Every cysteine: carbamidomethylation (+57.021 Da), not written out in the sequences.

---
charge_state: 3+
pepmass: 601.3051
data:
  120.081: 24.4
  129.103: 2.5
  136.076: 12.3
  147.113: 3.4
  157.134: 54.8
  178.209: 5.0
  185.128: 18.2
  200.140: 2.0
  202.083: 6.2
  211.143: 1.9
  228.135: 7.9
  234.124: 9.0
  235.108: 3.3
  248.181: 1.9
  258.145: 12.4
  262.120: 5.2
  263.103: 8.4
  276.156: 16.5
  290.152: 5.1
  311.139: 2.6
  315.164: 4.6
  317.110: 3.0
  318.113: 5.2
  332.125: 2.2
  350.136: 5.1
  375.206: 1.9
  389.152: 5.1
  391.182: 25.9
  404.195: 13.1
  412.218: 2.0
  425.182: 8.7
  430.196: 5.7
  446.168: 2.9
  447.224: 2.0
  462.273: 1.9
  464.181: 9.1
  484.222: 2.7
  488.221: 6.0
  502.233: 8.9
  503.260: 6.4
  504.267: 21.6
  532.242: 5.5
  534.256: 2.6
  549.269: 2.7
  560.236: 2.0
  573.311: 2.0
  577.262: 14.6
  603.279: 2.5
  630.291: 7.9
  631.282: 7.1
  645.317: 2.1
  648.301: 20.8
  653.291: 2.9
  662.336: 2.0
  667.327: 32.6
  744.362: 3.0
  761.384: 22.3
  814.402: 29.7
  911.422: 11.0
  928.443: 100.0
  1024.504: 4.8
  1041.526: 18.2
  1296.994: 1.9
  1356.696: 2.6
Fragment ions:
m/z 147.113: y(1) +K
m/z 276.156: y(2) +E
m/z 391.182: y(3) +D
m/z 504.267: y(4) +L
m/z 667.327: y(5) +Y
m/z 814.402: y(6) +F
m/z 928.443: y(7) +N
m/z 1041.526: y(8) +I
m/z 185.128: b(2) +AI
m/z 447.224: b(4) +FD
m/z 534.256: b(5) +S
m/z 648.301: b(6) +N
m/z 761.384: b(7) +I
m/z 129.103: y(1)-H2O
m/z 258.145: y(2)-H2O
m/z 911.422: y(7)-NH3
m/z 1024.504: y(8)-NH3
m/z 630.291: b(6)-H2O
m/z 744.362: b(7)-NH3
m/z 157.134: a(2)
m/z 200.140: int(NI-CO)
m/z 202.083: int(SN)
m/z 228.135: int(NI)
m/z 234.124: int(NF-CO)
m/z 235.108: int(FD-CO)
m/z 262.120: int(NF)
m/z 263.103: int(FD)
m/z 311.139: int(FY)
m/z 315.164: int(SNI)
m/z 317.110: int(DSN)
m/z 332.125: int(FDS-H2O)
m/z 350.136: int(FDS)
m/z 375.206: int(INF)
m/z 425.182: int(NFY)
m/z 430.196: int(DSNI)
m/z 464.181: int(FDSN)
m/z 120.081: imm(F)
m/z 136.076: imm(Y)
Best match: AIFDSNIINFYLDEK - 0.99
Chemical formula: C84H124N18O26
Theoretical neutral mass: 1800.8934 Da
Error: +0.0 ppm
Cleavages seen: 12 of 14
Precursor neutral mass: 1800.893 Da
Order taken from the database: A1-I2, F3-D4

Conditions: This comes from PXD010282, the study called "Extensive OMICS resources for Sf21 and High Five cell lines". Organisms in this study: Spodoptera frugiperda and Trichoplusia ni. Sample conditions: strain: High Five; material: cells; extract: tryptic peptides, high pH reversed-phase prefractionated; method: MaxQuant Andromeda peak list, HCD FTMS. Protein digestion was performed with trypsin. Charge deconvolution was applied to those fragments whose charge was readable.